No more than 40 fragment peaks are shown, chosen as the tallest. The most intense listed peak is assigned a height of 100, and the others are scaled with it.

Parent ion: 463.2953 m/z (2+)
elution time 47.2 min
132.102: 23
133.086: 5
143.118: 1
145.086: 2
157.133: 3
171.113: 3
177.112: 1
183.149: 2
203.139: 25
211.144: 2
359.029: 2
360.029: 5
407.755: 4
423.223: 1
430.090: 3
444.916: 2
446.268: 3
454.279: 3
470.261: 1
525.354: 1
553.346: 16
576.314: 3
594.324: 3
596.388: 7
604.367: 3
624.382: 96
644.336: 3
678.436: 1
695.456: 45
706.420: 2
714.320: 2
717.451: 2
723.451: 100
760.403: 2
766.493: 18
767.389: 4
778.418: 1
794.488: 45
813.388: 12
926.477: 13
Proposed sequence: RPSLVAVAL [99%]
Modified residues: none
Calculated mass: 924.5757 Da
Precursor error: +0.4 ppm
Intensity explained: 82%
Observed mass: 924.576 Da
Peak assignments: 132.10 is y1 | 203.14 is y2 | 454.28 is b4 | 553.35 is b5 | 624.38 is b6 | 723.45 is b7 | 794.49 is b8 | 706.42 is b7-NH3 | 525.35 is a5 | 596.39 is a6 | 695.46 is a7 | 766.49 is a8 | 143.12 is int. VA-CO | 171.11 is int. VA

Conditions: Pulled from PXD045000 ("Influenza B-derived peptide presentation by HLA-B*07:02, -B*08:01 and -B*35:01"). The specimen is from Homo sapiens. Sample details: strain: C1R.B*07:02; material: B-lymphoblastoid cells; genotype: transfected with HLA-B*07:02; treatment: uninfected; extract: HLA class I peptides immunopurified with W6/32 antibody; fraction: pool 3. The spectra come from peptides that were not subjected to protease digestion. Run on Q Exactive.